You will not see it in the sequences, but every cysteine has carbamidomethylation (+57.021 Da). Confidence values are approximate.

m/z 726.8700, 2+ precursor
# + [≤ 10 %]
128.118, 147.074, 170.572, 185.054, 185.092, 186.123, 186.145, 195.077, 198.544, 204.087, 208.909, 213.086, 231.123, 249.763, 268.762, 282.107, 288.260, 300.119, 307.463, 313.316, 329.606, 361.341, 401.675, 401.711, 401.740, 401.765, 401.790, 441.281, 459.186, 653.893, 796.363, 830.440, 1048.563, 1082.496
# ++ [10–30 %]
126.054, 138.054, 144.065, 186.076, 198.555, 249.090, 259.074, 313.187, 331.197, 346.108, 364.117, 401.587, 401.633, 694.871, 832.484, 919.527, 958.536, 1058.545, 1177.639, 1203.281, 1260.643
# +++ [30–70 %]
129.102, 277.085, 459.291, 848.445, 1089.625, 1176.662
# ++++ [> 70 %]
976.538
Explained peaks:
ion	m/z
y4	459.291
y8	832.484
y9 +S	919.527
y10 +G	976.538
y11 +L	1089.625
y12 +S	1176.662
b2 +M(ox)E	277.085
b3 +S	364.117
y1-H2O	129.102
y4-H2O	441.281
y10-H2O	958.536
b2-CH4SO	213.086
b2-H2O	259.074
b3-CH4SO	300.119
b3-H2O	346.108
b4-H2O	459.186
a2	249.090
p-CH4SO^2	694.871
int(PS)	185.092
int(GK)	186.123
int(KPS)	313.187
Possible peptides:
- M(ox)ESLGSTSGKPSKK (good, 90%)
Mods: oxidation on M1
Formula: C59H105N17O23S
Theoretical neutral mass: 1451.7290 Da
Mass error: -2.4 ppm
Intensity explained: 57%
Backbone bonds with an ion: 6 of 13
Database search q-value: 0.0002
Protein match: Peptidyl-prolyl cis-trans isomerase (Q26565)
Measured neutral mass: 1451.725 Da
Stretches of unproven order: M1-E2, T7-K10, P11-K14

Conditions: The sample is from Schistosoma mansoni. Sample details: material: esophageal fragment of adult worm; time: adult, 45 days after mouse infection. Proteins were subjected to digestion with trypsin. Data were collected on Q Exactive HF.